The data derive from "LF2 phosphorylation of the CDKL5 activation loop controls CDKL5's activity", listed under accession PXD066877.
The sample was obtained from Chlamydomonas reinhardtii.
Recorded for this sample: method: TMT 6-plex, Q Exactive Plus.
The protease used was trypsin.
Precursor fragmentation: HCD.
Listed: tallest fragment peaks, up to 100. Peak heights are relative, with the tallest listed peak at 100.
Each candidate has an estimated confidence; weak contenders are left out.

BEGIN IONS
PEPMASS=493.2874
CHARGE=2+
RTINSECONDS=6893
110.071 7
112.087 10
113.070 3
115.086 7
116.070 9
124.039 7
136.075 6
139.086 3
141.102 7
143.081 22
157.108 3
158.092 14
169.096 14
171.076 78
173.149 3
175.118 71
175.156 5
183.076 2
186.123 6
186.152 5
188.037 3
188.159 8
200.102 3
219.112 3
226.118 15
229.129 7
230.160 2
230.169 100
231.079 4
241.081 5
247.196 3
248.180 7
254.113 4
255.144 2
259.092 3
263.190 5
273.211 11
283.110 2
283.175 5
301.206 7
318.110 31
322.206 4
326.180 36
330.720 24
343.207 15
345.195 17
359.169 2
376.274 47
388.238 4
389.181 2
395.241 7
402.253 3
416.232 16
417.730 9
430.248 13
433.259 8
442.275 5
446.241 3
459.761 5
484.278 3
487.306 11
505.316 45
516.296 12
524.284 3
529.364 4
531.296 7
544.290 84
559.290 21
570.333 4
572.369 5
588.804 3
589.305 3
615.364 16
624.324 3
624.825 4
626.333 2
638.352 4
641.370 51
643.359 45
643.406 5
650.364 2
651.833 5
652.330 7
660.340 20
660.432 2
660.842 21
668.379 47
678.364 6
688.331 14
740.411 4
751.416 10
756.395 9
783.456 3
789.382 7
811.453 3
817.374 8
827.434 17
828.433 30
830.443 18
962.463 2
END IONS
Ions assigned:
| m/z | ion |
|---|---|
| 175.118 | y1 |
| 343.207 | y3 |
| 442.275 | y4 |
| 570.333 | y5 |
| 641.370 | y6 |
| 345.195 | b1 |
| 416.232 | b2 |
| 544.290 | b3 |
| 643.359 | b4 |
| 740.411 | b5 |
| 811.453 | b6 |
| 157.108 | y1-18 |
| 158.092 | y1-17 |
| 229.129 | y2-17 |
| 326.180 | y3-17 |
| 626.333 | b4-17 |
| 388.238 | a2 |
| 516.296 | a3 |
| 615.364 | a4 |
| 783.456 | a6 |
| 484.278 | parent-18(2+) |
| 112.087 | imm R-17 |
| 230.169 | tag ion |
First choice: [TMT6plex]-DAQVPAR - 99%
Modified residues: a TMT 6/10/11-plex tag on the N-terminus
Theoretical neutral mass: 984.5555 Da
Precursor error: +4.8 ppm
Matched intensity: 40%
Protein: Uncharacterized protein (CHLRE_03g151150v5, A0A2K3DVQ4)
Location: 1058-1064
Organism: Chlamydomonas reinhardtii